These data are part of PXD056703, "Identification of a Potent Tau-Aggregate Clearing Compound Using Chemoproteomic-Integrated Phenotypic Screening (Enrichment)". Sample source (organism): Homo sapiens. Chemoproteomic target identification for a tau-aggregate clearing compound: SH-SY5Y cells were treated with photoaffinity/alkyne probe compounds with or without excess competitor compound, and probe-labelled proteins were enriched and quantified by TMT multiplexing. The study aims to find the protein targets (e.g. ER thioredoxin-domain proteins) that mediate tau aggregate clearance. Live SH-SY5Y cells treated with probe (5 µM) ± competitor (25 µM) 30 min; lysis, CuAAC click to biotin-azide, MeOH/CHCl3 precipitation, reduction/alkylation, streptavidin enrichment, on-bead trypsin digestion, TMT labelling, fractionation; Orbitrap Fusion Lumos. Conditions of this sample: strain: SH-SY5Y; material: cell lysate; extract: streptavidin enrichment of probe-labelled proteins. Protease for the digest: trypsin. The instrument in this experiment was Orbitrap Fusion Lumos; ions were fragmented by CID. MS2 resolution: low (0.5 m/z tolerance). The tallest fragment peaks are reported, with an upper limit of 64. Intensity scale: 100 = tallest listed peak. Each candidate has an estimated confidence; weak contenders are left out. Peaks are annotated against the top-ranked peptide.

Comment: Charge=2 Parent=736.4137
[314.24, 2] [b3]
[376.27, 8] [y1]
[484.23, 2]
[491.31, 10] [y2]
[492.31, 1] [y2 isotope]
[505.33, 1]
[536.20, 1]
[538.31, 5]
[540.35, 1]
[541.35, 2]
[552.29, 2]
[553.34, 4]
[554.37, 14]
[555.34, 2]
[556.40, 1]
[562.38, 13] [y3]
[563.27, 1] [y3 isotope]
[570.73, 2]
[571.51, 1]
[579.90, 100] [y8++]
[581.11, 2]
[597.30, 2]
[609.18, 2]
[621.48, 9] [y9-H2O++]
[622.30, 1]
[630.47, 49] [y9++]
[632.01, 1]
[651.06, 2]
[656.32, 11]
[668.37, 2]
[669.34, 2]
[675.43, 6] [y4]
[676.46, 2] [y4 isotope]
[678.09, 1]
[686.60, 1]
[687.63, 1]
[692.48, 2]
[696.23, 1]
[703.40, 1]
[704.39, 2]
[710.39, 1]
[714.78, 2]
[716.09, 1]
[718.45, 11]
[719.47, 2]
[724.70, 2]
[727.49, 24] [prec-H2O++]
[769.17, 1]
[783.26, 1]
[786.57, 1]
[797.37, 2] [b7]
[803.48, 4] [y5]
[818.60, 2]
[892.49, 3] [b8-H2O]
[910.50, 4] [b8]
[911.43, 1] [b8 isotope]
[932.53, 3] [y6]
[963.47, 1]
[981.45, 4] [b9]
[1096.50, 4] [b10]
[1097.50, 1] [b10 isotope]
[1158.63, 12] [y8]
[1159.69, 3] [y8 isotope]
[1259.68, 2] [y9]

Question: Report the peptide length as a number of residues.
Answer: 11 residues.

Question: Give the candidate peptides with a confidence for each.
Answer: VLTPEEQLADK[TMT6plex]
Est. probability: 99%